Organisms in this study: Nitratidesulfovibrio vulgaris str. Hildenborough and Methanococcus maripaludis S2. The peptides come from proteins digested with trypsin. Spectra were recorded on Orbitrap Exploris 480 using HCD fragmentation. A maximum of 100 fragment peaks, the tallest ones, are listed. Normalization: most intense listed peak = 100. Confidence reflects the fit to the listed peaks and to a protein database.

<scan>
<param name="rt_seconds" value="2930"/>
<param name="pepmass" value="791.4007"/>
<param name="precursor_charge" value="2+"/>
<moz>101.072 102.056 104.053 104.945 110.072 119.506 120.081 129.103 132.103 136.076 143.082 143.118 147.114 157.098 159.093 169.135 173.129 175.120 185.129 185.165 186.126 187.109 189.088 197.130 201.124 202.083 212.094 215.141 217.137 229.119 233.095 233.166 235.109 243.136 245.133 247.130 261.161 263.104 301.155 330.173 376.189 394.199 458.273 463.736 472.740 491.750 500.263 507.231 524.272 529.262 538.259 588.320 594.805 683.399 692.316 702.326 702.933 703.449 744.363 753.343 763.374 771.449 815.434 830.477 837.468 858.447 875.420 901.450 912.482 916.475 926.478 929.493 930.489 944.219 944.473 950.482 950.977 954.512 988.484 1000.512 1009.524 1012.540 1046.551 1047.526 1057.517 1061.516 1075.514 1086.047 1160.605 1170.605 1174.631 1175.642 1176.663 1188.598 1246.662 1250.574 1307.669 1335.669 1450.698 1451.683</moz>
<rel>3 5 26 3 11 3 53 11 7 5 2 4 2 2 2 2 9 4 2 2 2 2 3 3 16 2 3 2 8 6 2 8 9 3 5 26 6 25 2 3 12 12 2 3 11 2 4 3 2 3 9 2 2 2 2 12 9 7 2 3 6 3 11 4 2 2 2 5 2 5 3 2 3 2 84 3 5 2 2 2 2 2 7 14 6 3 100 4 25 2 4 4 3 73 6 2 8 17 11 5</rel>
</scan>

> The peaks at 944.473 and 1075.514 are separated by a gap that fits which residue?
A gap of 131.041 fits methionine (M), residue mass 131.040.

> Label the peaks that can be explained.
132.103 is y_1, 247.130 is y_2, 394.199 is y_3, 201.124 is b_2, 458.273 is b_4, 815.434 is b_7, 944.473 is b_8, 472.740 is b_8^2, 1075.514 is b_9, 538.259 is b_9^2, 1188.598 is b_10, 594.805 is b_10^2, 1335.669 is b_11, 1450.698 is b_12, 229.119 is y_2-H2O, 376.189 is y_3-H2O, 463.736 is b_8-H2O^2, 173.129 is a_2, 916.475 is a_8, 1047.526 is a_9, 1160.605 is a_10, 1307.669 is a_11, 197.130 is int. LT-H2O, 215.141 is int. LT, 217.137 is int. ML-CO, 233.166 is int. LF-CO, 235.109 is int. FD-CO, 243.136 is int. LE, 245.133 is int. ML, 261.161 is int. LF, 263.104 is int. FD, 507.231 is int. MLFD, 102.056 is immonium E, 104.053 is immonium M, 120.081 is immonium F

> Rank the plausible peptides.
{"SLTREDLEMLFDI": "confident"}
Likely also present: TMVQKGEVGMLVSELAEISISEGEEVKLR, 4+, precursor 791.17. Ions: 175.120 is y_1, 233.095 is b_2, 588.320 is b_5, 830.477 is y_7, 1046.551 is y_9, 1061.516 is b_10, 1246.662 is y_11